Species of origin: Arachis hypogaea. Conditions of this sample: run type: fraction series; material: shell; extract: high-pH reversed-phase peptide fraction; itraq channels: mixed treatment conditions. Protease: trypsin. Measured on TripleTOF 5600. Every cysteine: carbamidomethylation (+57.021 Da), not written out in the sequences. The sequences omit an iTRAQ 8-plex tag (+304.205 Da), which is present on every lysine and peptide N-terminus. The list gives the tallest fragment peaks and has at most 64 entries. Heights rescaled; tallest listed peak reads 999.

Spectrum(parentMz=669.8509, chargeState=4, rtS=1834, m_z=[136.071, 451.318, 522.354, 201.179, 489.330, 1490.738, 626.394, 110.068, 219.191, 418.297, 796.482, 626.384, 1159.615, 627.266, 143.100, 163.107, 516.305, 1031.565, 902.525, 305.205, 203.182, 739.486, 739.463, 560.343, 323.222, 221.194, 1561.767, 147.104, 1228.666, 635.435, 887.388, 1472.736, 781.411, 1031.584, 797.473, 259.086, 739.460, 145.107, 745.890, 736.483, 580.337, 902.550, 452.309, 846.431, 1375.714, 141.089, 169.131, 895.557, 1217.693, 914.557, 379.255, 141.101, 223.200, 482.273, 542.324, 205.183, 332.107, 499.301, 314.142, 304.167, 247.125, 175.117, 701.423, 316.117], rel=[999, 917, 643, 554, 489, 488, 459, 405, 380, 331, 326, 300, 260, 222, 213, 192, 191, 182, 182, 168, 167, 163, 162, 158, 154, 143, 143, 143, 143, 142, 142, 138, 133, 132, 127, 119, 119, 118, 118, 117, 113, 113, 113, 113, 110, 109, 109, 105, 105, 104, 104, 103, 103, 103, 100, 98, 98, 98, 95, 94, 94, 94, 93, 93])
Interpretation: LAHLYEQSEDAEYSTLAK
Probability correct: 99%
Runners-up: none in contention
Chemical formula: C105[13C]14H186N28[15N]2O39; Precursor error: -5.9 ppm; Explained intensity: 37%; Bonds covered: 13 of 17; Precursor neutral mass: 2675.374 Da; Order not fixed by the main ion series: Q7-E9, E12-S14
Labelled peaks: 332.11 is SED internal, 418.30 is b(1), 451.32 is y(1), 489.33 is b(2), 516.31 is b(6) 2+, 522.35 is y(2), 626.39 is b(3), 635.44 is y(3), 736.48 is y(4), 739.49 is b(4), 902.55 is b(5), 1031.58 is b(6), 1228.67 is b(8)-H2O, 1375.71 is b(9), 1472.74 is b(10)-H2O, 1490.74 is b(10), 1561.77 is b(11)